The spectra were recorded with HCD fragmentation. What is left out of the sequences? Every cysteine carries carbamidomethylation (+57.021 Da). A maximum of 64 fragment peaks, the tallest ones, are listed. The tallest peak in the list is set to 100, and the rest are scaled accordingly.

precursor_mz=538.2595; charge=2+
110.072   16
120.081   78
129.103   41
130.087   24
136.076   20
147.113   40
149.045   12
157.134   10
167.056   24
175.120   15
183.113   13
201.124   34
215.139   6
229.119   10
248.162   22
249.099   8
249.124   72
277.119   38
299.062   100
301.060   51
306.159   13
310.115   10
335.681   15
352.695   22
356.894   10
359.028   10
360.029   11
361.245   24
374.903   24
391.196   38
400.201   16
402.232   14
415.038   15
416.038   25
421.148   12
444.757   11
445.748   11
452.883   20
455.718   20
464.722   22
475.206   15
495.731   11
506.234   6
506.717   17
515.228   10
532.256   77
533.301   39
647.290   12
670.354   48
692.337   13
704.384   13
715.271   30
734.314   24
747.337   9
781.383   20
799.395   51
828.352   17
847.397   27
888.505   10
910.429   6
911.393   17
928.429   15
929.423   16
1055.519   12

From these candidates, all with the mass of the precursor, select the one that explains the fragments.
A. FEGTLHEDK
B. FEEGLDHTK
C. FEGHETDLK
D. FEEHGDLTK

D, namely FEEHGDLTK.

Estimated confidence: almost certain, 99%
Marked peaks: 110.072 = Imm-H, 120.081 = Imm-F, 129.103 = y1-H2O, 130.087 = y1-NH3, 147.113 = y1, 201.124 = DL-CO internal, 215.139 = LT internal, 229.119 = DL internal, 248.162 = y2, 249.124 = a2, 277.119 = b2, 310.115 = HGD internal, 335.681 = y6++, 361.245 = y3, 391.196 = y7-H2O++, 400.201 = y7++, 455.718 = y8-H2O++, 464.722 = y8++, 533.301 = y5, 670.354 = y6, 715.271 = b6, 781.383 = y7-H2O, 799.395 = y7, 828.352 = b7, 910.429 = y8-H2O, 911.393 = b8-H2O, 928.429 = y8